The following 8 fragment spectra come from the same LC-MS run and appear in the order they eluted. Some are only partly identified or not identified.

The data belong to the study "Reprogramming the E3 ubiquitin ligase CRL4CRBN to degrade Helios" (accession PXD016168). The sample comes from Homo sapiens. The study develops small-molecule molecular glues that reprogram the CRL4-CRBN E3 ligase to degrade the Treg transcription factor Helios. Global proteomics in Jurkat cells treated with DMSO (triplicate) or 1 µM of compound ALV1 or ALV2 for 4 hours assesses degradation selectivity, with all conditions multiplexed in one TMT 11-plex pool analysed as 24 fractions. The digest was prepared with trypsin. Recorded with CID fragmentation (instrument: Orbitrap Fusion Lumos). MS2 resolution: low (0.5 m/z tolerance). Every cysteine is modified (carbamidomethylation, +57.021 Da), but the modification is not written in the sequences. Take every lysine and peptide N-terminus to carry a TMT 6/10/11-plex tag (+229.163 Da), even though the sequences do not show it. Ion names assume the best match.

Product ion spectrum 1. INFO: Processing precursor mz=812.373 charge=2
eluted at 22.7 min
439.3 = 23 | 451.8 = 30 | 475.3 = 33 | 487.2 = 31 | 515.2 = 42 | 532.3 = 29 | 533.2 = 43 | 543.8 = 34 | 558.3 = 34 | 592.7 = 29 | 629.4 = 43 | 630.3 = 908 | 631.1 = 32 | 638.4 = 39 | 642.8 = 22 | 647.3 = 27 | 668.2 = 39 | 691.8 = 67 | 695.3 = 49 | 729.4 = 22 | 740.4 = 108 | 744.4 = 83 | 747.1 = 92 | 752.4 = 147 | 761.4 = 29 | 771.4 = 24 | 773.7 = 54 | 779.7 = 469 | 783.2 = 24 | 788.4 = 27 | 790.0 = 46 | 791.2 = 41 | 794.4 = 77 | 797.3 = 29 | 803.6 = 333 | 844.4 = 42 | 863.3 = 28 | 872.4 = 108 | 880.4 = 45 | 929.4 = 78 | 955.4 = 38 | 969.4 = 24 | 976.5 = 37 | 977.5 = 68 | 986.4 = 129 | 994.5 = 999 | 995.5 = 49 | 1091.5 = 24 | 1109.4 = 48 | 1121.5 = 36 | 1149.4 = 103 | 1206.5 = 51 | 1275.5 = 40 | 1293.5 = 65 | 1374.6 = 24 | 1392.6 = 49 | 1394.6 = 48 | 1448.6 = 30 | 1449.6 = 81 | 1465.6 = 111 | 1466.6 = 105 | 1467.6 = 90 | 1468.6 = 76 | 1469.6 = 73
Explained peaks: y5 475.3, a3 487.2, b3 515.2, b4 630.3, b4 iso1 631.1, y6 638.4, y7 695.3, b5 744.4, y8 752.4, parent-H2O++ 803.6, a6 844.4, y9-NH3 863.3, b6 872.4, y9 880.4, b7 929.4, b8-NH3 969.4, y10-H2O 976.5, y10-NH3 977.5, b8 986.4, y10 994.5, y10 iso1 995.5, y11-H2O 1091.5, y11 1109.4, b9 1149.4, b10 1206.5, b11-H2O 1275.5, b11 1293.5, b12-H2O 1374.6, b12 1392.6, b13 1449.6
First choice: D[Dehydrated]GMDNQGGYGSVGR (confidence 70%); alternatively DGMD[Dehydrated]NQGGYGSVGR (confidence 20%)
Protein: Heterogeneous nuclear ribonucleoprotein H3 (HNRNPH3, P31942)

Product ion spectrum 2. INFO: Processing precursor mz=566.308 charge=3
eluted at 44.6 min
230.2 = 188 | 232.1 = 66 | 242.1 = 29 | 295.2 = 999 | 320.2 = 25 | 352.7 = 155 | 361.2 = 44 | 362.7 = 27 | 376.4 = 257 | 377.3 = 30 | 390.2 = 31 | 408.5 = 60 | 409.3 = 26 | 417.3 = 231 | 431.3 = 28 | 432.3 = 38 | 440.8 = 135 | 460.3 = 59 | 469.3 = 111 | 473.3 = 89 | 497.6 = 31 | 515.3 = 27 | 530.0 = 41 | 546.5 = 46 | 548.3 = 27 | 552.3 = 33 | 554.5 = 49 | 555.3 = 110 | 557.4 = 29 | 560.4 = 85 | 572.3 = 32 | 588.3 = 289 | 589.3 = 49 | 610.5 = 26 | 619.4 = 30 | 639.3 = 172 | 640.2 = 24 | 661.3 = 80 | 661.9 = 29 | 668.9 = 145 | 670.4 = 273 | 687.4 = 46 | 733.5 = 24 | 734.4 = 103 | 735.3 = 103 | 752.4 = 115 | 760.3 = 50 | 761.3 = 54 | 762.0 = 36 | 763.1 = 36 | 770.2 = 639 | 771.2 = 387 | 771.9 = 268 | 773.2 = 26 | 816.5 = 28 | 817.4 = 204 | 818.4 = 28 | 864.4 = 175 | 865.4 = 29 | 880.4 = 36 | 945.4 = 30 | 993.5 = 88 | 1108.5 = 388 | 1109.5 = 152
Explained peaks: y3++ 295.2, y4++ 352.7, b1 361.2, y1 376.4, y1 iso1 377.3, y5++ 417.3, a2 432.3, b2 460.3, y2-NH3 515.3, y3-NH3 572.3, b3 588.3, y8++ 619.4, b9++ 661.3, y9++ 668.9, y4-NH3 687.4, b4 735.3, b5 864.4, b5 iso1 865.4, b6 993.5, b7 1108.5
First choice: MVQFEEN[Deamidated]GRK (confidence 99%)
Elemental formula: C68[13C]8H123N17[15N]2O22S
Calculated mass: 1695.9020 Da
Explained intensity: 44%
Cleavages seen: 8 of 9
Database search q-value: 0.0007
Protein: T-complex protein 1 subunit gamma (CCT3, P49368)
Residues whose order the peaks leave open: G8-R9

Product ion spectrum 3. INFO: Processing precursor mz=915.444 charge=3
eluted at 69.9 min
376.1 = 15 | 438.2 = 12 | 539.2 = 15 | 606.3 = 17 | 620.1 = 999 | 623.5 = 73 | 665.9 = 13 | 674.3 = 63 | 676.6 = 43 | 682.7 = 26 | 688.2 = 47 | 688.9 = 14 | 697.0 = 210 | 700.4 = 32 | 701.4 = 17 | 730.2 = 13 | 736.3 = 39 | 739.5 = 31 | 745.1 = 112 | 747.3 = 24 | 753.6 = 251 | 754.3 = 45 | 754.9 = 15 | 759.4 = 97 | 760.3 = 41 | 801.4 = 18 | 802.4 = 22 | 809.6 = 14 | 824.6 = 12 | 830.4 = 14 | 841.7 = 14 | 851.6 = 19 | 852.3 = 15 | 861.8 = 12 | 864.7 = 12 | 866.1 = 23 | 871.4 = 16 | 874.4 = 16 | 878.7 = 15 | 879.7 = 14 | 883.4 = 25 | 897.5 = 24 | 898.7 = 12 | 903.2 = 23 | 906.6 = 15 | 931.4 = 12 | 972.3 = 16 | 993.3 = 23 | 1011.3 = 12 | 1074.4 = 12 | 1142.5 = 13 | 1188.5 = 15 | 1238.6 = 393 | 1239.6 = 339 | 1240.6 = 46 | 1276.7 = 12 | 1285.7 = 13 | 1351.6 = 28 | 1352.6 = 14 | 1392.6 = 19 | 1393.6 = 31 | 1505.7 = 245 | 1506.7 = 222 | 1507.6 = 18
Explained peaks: y11++ 620.1, y12++ 676.6, b11++ 697.0, y6 700.4, y6 iso1 701.4, b12++ 753.6, b5 759.4, b5 iso1 760.3, y16-H2O++ 883.4, y18++ 993.3, y11 1238.6, y11 iso1 1239.6, y12 1351.6, y12 iso1 1352.6, b11 1392.6, b12 1505.7, b12 iso1 1506.7
First choice: DNSNVSNNNGFIPPNETPEEAVR with an M+1 precursor (confidence 80%)

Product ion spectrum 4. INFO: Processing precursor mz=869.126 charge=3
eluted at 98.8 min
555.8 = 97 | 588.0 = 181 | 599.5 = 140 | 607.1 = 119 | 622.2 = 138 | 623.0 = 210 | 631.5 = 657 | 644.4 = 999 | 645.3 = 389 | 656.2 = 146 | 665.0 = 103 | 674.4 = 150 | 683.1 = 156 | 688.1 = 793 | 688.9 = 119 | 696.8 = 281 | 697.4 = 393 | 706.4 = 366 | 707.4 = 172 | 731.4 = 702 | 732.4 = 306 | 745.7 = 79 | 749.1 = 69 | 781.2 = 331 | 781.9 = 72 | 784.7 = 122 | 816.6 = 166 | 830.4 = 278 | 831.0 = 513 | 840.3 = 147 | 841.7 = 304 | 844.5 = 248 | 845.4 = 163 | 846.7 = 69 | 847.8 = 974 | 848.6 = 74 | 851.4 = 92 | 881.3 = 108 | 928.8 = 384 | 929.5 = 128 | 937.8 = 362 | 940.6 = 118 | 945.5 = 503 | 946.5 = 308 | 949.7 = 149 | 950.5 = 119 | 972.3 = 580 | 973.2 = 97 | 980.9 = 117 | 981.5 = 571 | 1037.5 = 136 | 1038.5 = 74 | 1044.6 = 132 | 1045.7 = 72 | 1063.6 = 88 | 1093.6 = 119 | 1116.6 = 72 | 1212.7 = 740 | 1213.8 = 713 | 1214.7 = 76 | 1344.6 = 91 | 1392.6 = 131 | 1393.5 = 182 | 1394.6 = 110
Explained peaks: b8++ 588.0, y10++ 607.1, b9++ 631.5, y4 644.4, y4 iso1 645.3, b10++ 696.8, b4 706.4, b4 iso1 707.4, y5 731.4, y5 iso1 732.4, b11++ 745.7, b12++ 781.2, y13++ 784.7, b13++ 830.4, y6 844.5, y6 iso1 845.4, b14++ 881.3, b15++ 937.8, y7 945.5, y7 iso1 946.5, b16++ 980.9, b7 1037.5, b7 iso1 1038.5, y8 1044.6, y8 iso1 1045.7, y10 1212.7, y10 iso1 1213.8, b10 1392.6
First choice: YIAEPSM[Oxidation]HSMPAVTLSPNGK with an M+1 precursor (confidence 98%)
Elemental formula: C109[13C]8H188N26[15N]2O34S2
Calculated mass: 2603.3493 Da
Explained intensity: 53%
Cleavages seen: 11 of 19
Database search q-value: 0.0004
Protein: Pre-mRNA-processing factor 17 (CDC40, O60508)
Residues whose order the peaks leave open: Y1-E4, P5-M7, P17-K20

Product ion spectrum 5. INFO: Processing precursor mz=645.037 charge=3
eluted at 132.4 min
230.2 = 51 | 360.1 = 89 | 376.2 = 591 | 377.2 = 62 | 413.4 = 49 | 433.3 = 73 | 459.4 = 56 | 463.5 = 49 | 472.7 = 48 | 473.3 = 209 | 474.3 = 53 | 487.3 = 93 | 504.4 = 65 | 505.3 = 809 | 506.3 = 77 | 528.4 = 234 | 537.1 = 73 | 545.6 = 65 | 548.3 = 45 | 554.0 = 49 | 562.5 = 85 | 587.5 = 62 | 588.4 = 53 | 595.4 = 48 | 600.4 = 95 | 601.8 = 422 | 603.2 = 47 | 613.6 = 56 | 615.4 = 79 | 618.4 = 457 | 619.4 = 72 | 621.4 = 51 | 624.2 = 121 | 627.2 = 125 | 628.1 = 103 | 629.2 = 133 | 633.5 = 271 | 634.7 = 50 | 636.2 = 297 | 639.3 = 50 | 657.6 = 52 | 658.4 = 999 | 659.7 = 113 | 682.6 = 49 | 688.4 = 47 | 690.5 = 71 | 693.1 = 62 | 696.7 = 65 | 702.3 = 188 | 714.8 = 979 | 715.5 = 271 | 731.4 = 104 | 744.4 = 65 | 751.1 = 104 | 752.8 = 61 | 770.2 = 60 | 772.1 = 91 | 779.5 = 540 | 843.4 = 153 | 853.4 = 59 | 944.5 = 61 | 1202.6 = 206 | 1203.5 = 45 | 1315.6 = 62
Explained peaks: y1 376.2, y1 iso1 377.2, b7++ 472.7, y2-H2O 487.3, y2 505.3, y2 iso1 506.3, b3 or b8-H2O++ 528.4, y8++ 595.4, y3-H2O 600.4, b9++ 601.8, y3 618.4, y3 iso1 619.4, b10++ 658.4, b11++ 714.8, y4 731.4, b5 744.4, b12++ 779.5, b6 843.4, b7 944.5, b9 1202.6, b9 iso1 1203.5, b10 1315.6
First choice: NLAN[Deamidated]TVTEEILEK (confidence 85%); alternatively N[Deamidated]LANTVTEEILEK (confidence 15%)
Elemental formula: C79[13C]8H147N17[15N]2O29
Calculated mass: 1932.0821 Da
Explained intensity: 62%
Cleavages seen: 7 of 12
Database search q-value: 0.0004
Protein: Heterogeneous nuclear ribonucleoprotein Q (SYNCRIP, O60506)
Residues whose order the peaks leave open: N1-T5

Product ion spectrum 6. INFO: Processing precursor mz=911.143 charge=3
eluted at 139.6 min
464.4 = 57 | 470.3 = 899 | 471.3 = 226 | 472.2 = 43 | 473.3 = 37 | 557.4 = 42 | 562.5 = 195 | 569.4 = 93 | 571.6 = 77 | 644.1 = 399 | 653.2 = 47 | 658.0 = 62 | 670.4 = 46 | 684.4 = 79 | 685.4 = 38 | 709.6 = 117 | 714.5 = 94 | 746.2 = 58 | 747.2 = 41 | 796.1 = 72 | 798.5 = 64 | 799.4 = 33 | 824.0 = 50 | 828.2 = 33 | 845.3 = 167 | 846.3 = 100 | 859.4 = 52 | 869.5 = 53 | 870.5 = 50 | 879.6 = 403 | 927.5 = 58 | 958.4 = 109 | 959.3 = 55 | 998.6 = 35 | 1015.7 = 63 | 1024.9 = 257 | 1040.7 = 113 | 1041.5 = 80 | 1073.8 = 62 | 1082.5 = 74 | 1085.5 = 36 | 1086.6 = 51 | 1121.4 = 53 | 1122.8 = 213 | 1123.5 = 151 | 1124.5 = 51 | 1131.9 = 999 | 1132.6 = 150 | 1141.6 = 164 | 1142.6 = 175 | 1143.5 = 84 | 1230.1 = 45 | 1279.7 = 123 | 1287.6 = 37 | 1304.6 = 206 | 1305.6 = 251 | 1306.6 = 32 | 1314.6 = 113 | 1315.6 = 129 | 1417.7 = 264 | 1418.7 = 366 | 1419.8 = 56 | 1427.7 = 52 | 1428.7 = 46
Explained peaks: y4 470.3, y4 iso1 471.3, b3 557.4, y5 569.4, y13++ 658.0, b4 670.4, y6 684.4, y6 iso1 685.4, b10++ 709.6, y14++ 714.5, b5 798.5, b5 iso1 799.4, b13++ 824.0, y8 869.5, b6 927.5, y9 998.6, b17++ 1024.9, b7 1040.7, b7 iso1 1041.5, y10 1085.5, b19-H2O++ 1122.8, b19++ 1131.9, b8 1141.6, y11 1142.6, y11 iso1 1143.5, b9-NH3 1287.6, b9 1304.6, y13 1314.6, b10 1417.7, y14 1427.7, y14 iso1 1428.7
First choice: QAQLQELTYLN[Deamidated]GGSENADVPVVR (confidence 65%); alternatively QAQLQELTYLNGGSEN[Deamidated]ADVPVVR (confidence 5%)

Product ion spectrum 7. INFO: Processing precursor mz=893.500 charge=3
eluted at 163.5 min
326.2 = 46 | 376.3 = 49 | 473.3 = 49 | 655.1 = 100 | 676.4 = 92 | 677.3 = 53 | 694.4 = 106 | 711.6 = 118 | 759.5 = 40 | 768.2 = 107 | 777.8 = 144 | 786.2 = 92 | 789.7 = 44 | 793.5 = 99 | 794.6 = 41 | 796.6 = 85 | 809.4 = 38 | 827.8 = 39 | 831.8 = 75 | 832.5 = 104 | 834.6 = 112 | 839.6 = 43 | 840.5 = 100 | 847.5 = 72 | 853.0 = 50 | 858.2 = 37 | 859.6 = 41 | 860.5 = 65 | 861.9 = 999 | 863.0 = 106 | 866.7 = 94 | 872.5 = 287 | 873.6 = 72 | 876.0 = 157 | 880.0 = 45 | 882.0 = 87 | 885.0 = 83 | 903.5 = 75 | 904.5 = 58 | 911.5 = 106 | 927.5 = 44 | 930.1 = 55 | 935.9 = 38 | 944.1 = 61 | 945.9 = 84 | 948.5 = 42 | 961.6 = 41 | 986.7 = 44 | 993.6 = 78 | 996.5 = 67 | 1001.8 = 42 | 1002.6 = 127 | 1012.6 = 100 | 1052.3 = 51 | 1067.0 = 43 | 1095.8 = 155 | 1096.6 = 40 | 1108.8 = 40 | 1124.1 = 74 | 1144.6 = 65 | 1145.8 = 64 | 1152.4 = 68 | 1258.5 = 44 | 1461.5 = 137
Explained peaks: y1 376.3, b10++ 655.1, y4 676.4, y4 iso1 677.3, b11++ 711.6, b12++ 768.2, b13++ 796.6, y6 903.5, b16++ 945.9, y9 1144.6, b20++ 1152.4
First choice: GHLDNISN[Deamidated]NLLIGAINIENGK (confidence 35%); alternatively GHLDNISNN[Deamidated]LLIGAINIENGK (confidence 35%); alternatively GHLDN[Deamidated]ISNNLLIGAINIENGK (confidence 20%)
Protein: Aconitate hydratase, mitochondrial (ACO2, Q99798)

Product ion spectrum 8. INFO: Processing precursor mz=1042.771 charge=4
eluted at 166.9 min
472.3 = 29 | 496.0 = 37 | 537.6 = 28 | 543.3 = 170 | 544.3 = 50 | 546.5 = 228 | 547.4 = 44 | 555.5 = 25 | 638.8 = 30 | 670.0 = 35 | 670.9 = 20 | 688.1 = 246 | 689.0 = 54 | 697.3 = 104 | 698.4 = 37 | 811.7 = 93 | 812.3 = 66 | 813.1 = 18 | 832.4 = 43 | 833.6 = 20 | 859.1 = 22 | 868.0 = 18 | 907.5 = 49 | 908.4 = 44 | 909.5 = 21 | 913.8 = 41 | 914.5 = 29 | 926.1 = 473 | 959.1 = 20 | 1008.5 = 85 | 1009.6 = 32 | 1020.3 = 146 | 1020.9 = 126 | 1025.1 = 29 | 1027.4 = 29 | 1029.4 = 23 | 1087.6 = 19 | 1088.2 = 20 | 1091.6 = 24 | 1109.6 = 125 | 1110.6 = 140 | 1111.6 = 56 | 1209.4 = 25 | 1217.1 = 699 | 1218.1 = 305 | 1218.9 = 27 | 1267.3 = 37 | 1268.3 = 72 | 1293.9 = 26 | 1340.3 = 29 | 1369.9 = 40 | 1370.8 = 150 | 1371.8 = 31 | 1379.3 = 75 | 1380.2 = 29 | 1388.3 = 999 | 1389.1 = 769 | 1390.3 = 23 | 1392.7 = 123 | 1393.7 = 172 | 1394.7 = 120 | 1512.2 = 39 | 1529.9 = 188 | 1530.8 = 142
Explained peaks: b2 472.3, b3 543.3, b3 iso1 544.3, b5 697.3, b5 iso1 698.4, y20+++ 811.7, b7 907.5, b8 1008.5, b8 iso1 1009.6, b9-H2O 1091.6, b9 1109.6, b12 1392.7
First choice: EIAPGPLTTPSVPGSTPGPCFLCGSAPGTLHCPSCK with an M+2 precursor (confidence 90%)
Elemental formula: C175[13C]8H291N45[15N]2O55S4
Calculated mass: 4165.0511 Da
Explained intensity: 13%
Cleavages seen: 8 of 35
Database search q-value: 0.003
Protein: E3 ubiquitin-protein ligase RNF31 (RNF31, Q96EP0)
Residues whose order the peaks leave open: E1-I2, P4-G5, P6-L7, P10-V12, P13-T16, P17-K36